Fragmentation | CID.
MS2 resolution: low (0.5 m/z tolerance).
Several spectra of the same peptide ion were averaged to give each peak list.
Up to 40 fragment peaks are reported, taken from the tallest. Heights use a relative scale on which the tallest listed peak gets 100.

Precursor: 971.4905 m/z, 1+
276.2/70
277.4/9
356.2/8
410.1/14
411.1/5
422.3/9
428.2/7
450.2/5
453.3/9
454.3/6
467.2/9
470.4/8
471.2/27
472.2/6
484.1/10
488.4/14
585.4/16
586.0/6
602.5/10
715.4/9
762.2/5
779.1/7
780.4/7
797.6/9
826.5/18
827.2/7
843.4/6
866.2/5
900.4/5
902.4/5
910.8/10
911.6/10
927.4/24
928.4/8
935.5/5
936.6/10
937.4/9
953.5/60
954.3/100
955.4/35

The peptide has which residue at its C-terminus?
Arginine, i.e. R.

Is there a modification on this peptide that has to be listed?
No, there is none to report.

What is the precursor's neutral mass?
970.483 Da [(m/z − 1.00728) × 1].

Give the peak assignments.
  276.2 y(2)
  488.4 y(4)
  602.5 y(5)
  715.4 y(6)
  797.6 b(8)
  585.4 y(5)-NH3
  826.5 y(7)-NH3
  953.5 precursor-H2O

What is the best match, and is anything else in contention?
* AGQLNPDTR | 99%

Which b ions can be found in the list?
b8.

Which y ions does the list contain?
y2, y4, y5 and y6.

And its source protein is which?
Glucose-6-phosphate 1-dehydrogenase (zwf, P0AC53), residues 36 to 44.

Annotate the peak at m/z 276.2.
For m/z 276.2, the assignment is y(2): the last 2 residues (TR), charge 1+.